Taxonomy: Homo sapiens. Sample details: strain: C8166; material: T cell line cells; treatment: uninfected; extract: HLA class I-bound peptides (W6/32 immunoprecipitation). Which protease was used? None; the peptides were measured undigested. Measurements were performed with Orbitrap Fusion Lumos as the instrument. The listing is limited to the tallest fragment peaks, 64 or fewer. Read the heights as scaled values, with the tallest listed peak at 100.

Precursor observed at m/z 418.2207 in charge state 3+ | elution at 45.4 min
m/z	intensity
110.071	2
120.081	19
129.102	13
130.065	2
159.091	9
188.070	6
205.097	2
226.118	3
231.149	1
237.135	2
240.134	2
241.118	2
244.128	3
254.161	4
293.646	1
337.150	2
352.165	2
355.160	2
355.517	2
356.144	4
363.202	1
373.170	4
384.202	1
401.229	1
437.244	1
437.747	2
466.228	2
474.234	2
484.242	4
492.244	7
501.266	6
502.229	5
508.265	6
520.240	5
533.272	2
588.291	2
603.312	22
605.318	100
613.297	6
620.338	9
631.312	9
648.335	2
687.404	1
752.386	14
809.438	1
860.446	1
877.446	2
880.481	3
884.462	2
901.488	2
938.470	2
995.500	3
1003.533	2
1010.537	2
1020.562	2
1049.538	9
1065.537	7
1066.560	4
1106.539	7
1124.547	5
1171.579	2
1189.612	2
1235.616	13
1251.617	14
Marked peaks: y1 +W (205.097), y2 +F (352.165), y3 +R (508.265), y4 +P (605.318), y5 +F (752.386), y6 +K (880.481), y7 +D (995.500), y8 +E (1124.547), b3 +KED (373.170), b4 +K (501.266), b5 +F (648.335), b7 +PR (901.488), y4-NH3 (588.291), y8-H2O (1106.539), b2-H2O (240.134), b2-NH3 (241.118), b3-H2O (355.160), b3-NH3 (356.144), b4-NH3 (484.242), b5-NH3 (631.312), b7-NH3 (884.462), a5 (620.338), internal DK (244.128), internal PR (254.161), internal FPR (401.229), internal EDKF (520.240), Imm-F (120.081), Imm-W (159.091)
Suggested sequence: KEDKFPRFW, probability 99%
PTMs: none | Elemental formula: C61H85N15O14 | Theoretical neutral mass: 1251.6400 Da | Error: +0.2 ppm | Backbone bonds with an ion: 8 of 8 | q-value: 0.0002 | Source protein: Myb-binding protein 1A (MYBBP1A, Q9BQG0) | Position in protein: 277-285 | Organism: Homo sapiens | Order taken from the database: none